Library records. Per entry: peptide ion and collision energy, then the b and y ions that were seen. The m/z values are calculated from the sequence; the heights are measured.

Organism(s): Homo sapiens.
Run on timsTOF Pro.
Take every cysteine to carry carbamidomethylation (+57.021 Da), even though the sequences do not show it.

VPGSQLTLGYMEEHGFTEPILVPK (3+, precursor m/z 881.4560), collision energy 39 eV
- 244.1656/100 <y2>
- 582.3246/86 <b6>
- 666.4549/40 <y6>
- 683.8719/79 <y12 2+>
- 795.4975/56 <y7>
- 896.5452/60 <y8>
- 924.4352/37 <b17 2+>
- 1031.0217/50 <y18 2+>
- 1094.0250/64 <b20 2+>
- 1100.6350/46 <y10>
- 1150.5670/91 <b21 2+>
- 1200.1012/42 <b22 2+>
- 1223.6198/61 <y22 2+>
- 1237.6940/50 <y11>

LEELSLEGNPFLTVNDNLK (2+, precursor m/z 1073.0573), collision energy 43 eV
- 485.2606/48 <b4>
- 489.2667/78 <y4>
- 572.2926/100 <b5>
- 603.3097/34 <y5>
- 685.3767/55 <b6>
- 702.3781/21 <y6>
- 803.4258/49 <y7>
- 814.4193/50 <b7>
- 985.4836/31 <b9>
- 1160.6310/43 <y10>
- 1274.6740/18 <y11>
- 1331.6954/35 <y12>
- 1460.7380/54 <y13>
- 1573.8220/91 <y14>

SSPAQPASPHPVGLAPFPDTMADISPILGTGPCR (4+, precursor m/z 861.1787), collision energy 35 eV
- 343.1612/3 <b4>
- 489.2238/6 <y4>
- 578.7909/1 <b12 2+>
- 590.2715/1 <y5>
- 607.3016/1 <b13 2+>
- 639.3097/1 <b7>
- 643.3321/3 <y12 2+>
- 663.8437/1 <b14 2+>
- 699.3622/1 <b15 2+>
- 726.3417/2 <b8>
- 760.3770/2 <y7>
- 821.4229/1 <b17 2+>
- 823.3945/1 <b9>
- 852.4082/4 <y16 2+>
- 869.9492/4 <b18 2+>
- 900.9346/1 <y17 2+>
- 927.4626/100 <b19 2+>
- 960.4534/2 <b10>
- 970.5139/1 <y9>
- 974.4688/12 <y18 2+>
- 1022.9952/1 <y19 2+>
- 1043.5067/3 <b21 2+>
- 1057.5061/1 <b11>
- 1057.5459/3 <y10>
- 1058.5137/10 <y20 2+>
- 1079.0253/26 <b22 2+>
- 1136.5388/1 <b23 2+>
- 1143.5665/1 <y22 2+>
- 1156.5746/3 <b12>
- 1170.6300/3 <y11>
- 1193.0808/22 <b24 2+>
- 1193.1007/5 <y23 2+>
- 1236.5968/1 <b25 2+>
- 1285.6569/4 <y12>

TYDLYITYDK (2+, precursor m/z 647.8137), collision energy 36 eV
- 265.1183/40 <b2>
- 380.1452/30 <b3>
- 425.2031/30 <y3>
- 493.2293/59 <b4>
- 526.2507/50 <y4>
- 639.3348/30 <y5>
- 802.3981/100 <y6>
- 915.4822/27 <y7>
- 1030.5092/37 <y8>

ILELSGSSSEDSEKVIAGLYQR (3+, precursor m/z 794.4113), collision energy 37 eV
- 227.1754/100 <b2>
- 356.2180/16 <b3>
- 469.3021/65 <b4>
- 556.3341/41 <b5>
- 636.3464/37 <y5>
- 707.3835/92 <y6>
- 820.4676/38 <y7>
- 841.4232/48 <y15 2+>
- 874.4517/81 <b9>
- 913.4500/46 <y17 2+>
- 919.5359/49 <y8>
- 956.9660/79 <y18 2+>
- 1013.5080/47 <y19 2+>
- 1078.0293/70 <y20 2+>
- 1134.5713/37 <y21 2+>

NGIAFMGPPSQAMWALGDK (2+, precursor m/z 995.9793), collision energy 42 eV
- 285.1557/47 <b3>
- 319.1612/49 <y3>
- 356.1928/69 <b4>
- 432.2453/72 <y4>
- 503.2613/46 <b5>
- 503.2824/56 <y5>
- 634.3018/51 <b6>
- 691.3232/100 <b7>
- 820.4022/50 <y7>
- 891.4393/27 <y8>
- 1203.5826/40 <y11>
- 1300.6354/67 <y12>
- 1302.5969/49 <b13>
- 1357.6569/47 <y13>